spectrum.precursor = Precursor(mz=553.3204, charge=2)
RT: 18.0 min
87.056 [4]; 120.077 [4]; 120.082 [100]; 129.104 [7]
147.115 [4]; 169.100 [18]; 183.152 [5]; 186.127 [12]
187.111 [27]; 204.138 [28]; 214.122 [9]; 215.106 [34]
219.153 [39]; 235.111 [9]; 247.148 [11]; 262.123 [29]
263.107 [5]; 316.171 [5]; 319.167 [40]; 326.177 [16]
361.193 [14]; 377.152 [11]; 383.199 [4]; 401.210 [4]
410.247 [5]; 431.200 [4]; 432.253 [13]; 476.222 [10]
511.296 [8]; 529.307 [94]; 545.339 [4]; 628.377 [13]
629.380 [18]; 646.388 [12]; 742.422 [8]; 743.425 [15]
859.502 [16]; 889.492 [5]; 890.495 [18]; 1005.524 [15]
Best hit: FVNVTLIN[+0.9840]GK
Match confidence: 99%
Mods: deamidation on N8; Formula: C51H84N12O15; Calculated monoisotopic mass: 1104.6179 Da; Precursor error: +7.5 ppm; Explained intensity: 51%; Backbone bonds with an ion: 8 of 9; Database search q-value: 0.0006; Protein: 40S ribosomal protein S30 (RPS30A, A7A1H0); Position in protein: 44-53; Protein's organism: Saccharomyces cerevisiae; Neutral mass: 1104.626 Da
Peaks accounted for:
87.056 → Imm-N
120.082 → Imm-F
129.104 → y1-H2O
147.115 → y1
186.127 → y2-H2O
187.111 → y2-NH3
204.138 → y2
214.122 → int. VN
219.153 → a2
247.148 → b2
319.167 → y3
361.193 → b3
432.253 → y4
545.339 → y5
628.377 → y6-H2O
646.388 → y6
859.502 → y8

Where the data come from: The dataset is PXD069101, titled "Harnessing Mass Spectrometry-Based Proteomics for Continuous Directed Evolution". The sample material stems from Saccharomyces cerevisiae. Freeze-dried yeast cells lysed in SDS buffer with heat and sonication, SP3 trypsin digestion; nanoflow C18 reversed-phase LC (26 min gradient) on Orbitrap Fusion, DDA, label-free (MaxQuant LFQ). Recorded for this sample: method: nano C18 LC, Orbitrap Fusion DDA, label-free. Proteins were cut into peptides with trypsin. The technique used to fragment the peptides was HCD.